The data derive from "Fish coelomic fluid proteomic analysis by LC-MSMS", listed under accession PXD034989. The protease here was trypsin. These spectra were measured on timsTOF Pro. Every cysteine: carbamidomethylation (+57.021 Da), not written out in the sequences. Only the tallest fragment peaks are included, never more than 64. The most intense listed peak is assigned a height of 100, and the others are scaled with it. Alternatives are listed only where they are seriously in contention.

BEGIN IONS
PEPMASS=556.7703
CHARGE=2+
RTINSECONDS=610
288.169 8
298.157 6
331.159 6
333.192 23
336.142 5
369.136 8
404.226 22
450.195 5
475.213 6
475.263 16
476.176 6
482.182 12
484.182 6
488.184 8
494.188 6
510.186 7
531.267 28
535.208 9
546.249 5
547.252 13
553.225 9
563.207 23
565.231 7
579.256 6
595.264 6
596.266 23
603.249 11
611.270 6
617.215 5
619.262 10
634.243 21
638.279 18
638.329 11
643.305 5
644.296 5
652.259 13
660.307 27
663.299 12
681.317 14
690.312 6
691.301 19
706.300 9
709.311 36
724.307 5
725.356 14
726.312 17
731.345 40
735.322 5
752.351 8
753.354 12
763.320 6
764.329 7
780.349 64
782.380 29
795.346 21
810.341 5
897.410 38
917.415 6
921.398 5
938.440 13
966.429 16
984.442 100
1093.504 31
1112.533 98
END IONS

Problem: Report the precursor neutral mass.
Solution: 1111.526 Da, i.e. (m/z − 1.00728) × 2.

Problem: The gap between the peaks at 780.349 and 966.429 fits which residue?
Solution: Observed difference: 186.080. Matching residue: tryptophan (W). Residue mass: 186.079.

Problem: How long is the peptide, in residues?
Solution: A total of 10 residues.

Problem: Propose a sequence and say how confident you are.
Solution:
#1 KSDGSYAAWK, 99%

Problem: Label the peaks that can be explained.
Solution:
* 331.159 = b3
* 333.192 = y2
* 404.226 = y3
* 475.213 = b5
* 475.263 = y4
* 638.279 = b6
* 638.329 = y5
* 681.317 = a7
* 691.301 = b7-H2O
* 709.311 = b7
* 725.356 = y6
* 752.351 = a8
* 763.320 = b8-NH3
* 780.349 = b8
* 782.380 = y7
* 897.410 = y8
* 966.429 = b9
* 984.442 = y9
* 1112.533 = parent
Likely co-fragmented peptide: EGEAEIM[Oxidation]CR/2 at m/z 555.73, with y3 482.182, y4 595.264, y5 724.307, y6 795.346